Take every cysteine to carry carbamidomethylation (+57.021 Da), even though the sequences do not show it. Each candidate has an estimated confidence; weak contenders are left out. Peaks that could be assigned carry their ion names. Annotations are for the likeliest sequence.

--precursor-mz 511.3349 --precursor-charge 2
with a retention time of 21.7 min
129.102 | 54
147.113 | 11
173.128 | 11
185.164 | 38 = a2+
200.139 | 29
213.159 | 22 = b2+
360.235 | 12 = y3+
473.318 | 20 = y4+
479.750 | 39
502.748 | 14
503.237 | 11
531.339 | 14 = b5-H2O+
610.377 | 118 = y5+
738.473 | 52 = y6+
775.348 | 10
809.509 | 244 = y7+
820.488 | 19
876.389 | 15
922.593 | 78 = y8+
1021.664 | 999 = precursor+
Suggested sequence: VIAKHLKGR (almost certain)
PTMs: none
Elemental formula: C46H84N16O10
Share of listed intensity explained: 88%
Cleavages seen: 6 of 8
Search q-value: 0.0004
Neutral mass: 1020.655 Da
Order not fixed by the main ion series: K7-R9

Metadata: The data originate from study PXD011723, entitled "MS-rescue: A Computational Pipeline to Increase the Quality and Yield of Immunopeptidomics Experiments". The biological material was derived from Homo sapiens. Immunopeptidomics of the Jurkat T-cell leukemia line, in which HLA class I peptides were isolated after cell lysis with different detergents at concentrations above or below their critical micelle concentration. The data serve to test a computational pipeline that refines peptide-spectrum assignment using the HLA allele binding specificities of the cell line. Sample details: strain: Jurkat; material: cells; health: T-cell acute lymphoblastic leukemia; treatment: lysis with Triton X-100; dose: 0.113% (w/v); detergent concentration: high relative to critical micelle concentration; extract: HLA class I immunoprecipitation (W6/32); fraction: pooled odd fractions. The spectra come from peptides that were not subjected to protease digestion. The peptides were measured on Orbitrap Fusion Lumos.